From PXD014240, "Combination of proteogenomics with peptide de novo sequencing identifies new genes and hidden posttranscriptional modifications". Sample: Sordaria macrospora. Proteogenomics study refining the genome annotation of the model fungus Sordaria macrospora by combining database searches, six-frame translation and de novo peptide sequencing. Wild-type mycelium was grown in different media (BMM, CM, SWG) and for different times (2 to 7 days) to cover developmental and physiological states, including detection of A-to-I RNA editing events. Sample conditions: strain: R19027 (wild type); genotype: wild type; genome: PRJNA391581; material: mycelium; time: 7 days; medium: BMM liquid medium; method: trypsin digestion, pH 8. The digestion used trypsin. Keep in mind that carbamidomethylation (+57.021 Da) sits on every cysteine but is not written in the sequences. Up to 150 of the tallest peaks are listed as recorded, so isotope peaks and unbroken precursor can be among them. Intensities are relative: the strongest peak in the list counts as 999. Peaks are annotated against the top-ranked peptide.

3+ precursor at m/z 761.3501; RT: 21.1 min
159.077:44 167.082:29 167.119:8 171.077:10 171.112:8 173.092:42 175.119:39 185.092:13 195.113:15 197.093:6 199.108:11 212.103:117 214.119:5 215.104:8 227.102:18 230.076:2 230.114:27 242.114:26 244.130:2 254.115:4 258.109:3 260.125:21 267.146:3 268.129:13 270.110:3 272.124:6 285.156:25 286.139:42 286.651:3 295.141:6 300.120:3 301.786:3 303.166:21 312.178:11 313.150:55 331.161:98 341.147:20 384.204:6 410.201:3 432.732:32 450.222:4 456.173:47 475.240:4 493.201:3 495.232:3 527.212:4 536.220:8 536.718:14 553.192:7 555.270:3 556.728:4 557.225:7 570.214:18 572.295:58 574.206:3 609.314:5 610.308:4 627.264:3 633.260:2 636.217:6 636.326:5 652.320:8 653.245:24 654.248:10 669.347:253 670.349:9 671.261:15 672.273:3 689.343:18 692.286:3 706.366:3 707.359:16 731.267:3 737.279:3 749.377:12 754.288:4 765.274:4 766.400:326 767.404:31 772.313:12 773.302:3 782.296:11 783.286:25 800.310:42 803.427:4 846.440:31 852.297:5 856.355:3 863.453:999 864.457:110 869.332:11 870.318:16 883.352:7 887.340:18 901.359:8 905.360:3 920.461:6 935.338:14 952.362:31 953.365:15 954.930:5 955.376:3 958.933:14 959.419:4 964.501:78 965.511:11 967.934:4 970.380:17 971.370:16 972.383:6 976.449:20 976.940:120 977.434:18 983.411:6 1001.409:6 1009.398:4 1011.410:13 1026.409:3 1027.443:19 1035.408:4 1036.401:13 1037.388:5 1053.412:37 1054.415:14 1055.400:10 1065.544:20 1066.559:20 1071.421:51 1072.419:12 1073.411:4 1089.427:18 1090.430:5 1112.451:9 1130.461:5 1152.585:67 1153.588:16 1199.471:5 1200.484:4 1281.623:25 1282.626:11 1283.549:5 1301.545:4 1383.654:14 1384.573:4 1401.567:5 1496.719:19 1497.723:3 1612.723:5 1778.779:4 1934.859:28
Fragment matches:
m/z 863.45: y7
m/z 766.40: y6
m/z 669.35: y5
m/z 212.10: b3-H2O
m/z 864.46: y7 M+1
m/z 331.16: b4
m/z 964.50: y8
m/z 1152.59: y10
m/z 572.30: y4
m/z 313.15: b4-H2O
m/z 456.17: int PEND
m/z 159.08: b2
m/z 173.09: int AT
m/z 175.12: y1
m/z 767.40: y6 M+1
m/z 1934.86: y17-NH3
m/z 230.11: b3
m/z 242.11: int SAT-H2O
m/z 1281.62: y11
m/z 260.13: int SAT
m/z 303.17: a4
m/z 341.15: int PEN
m/z 976.45: y17++
m/z 1065.54: y9
m/z 1496.72: y13
m/z 689.34: int PPPPYH
m/z 570.21: int PENDN
m/z 227.10: int PE
m/z 1153.59: y10 M+1
m/z 195.11: int PP
m/z 671.26: int PENDNT
m/z 749.38: y6-NH3
m/z 312.18: y2
m/z 1282.63: y11 M+1
m/z 199.11: int TP
m/z 965.51: y8 M+1
m/z 1112.45: b11-H2O
m/z 670.35: y5 M+1
m/z 652.32: y5-NH3
m/z 167.12: int PP-CO
m/z 171.11: int TP-CO
m/z 883.35: b9-NH3
m/z 983.41: b10-H2O
m/z 1001.41: b10
m/z 1130.46: b11
m/z 1401.57: b14-H2O
m/z 475.24: y3
m/z 967.93: y17-NH3++
m/z 1497.72: y13 M+1
m/z 410.20: b5-H2O
m/z 495.23: int PPYH
m/z 555.27: y4-NH3
m/z 286.65: y4++
m/z 230.08: int ND
Peptide: ASATPENDNTESTTPPPPYHR
Reliability: high, 99%
Elemental formula: C96H144N28O37 | Precursor error: +1.6 ppm | Bond coverage: 15 of 20 | Neutral mass: 2281.028 Da | Stretches of unproven order: A1-S2, P5-D8, N9-T10